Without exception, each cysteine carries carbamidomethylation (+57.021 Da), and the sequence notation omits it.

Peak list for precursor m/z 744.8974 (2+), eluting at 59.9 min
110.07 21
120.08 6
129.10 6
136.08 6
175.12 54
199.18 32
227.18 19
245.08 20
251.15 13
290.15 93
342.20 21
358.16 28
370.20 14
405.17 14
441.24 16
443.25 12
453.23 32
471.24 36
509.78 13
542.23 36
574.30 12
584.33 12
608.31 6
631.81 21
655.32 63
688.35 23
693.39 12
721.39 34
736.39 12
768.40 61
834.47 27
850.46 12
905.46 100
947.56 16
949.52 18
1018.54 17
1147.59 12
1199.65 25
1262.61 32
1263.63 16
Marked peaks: {"y1 +R": 175.12, "y2 +D": 290.15, "y3 +D": 405.17, "y4 +H": 542.23, "y5 +L": 655.32, "y6 +L": 768.40, "y7 +H": 905.46, "y7^2+": 453.23, "y8 +I": 1018.54, "y8^2+": 509.78, "y9 +E": 1147.59, "y9^2+": 574.30, "y10 +D": 1262.61, "y10^2+": 631.81, "y11^2+ +L": 688.35, "b2 +IL": 227.18, "b3 +D": 342.20, "b4 +E": 471.24, "b5 +I": 584.33, "b6 +H": 721.39, "b7 +L": 834.47, "b8 +L": 947.56, "b10 +HD": 1199.65, "a2": 199.18, "a4": 443.25, "int. DE": 245.08, "int. IH": 251.15, "int. LDE": 358.16, "immonium H": 110.07}
Likeliest peptide: ILDEIHLLHDDR [99%]
Mods: none; Error: +4.7 ppm; Share of listed intensity explained: 88%; Protein: U5 small nuclear ribonucleoprotein 200 kDa helicase (SNRNP200, O75643); Protein positions: 613-624; Measured neutral mass: 1487.780 Da

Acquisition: Biological source: Homo sapiens. Peptide fragmentation: HCD.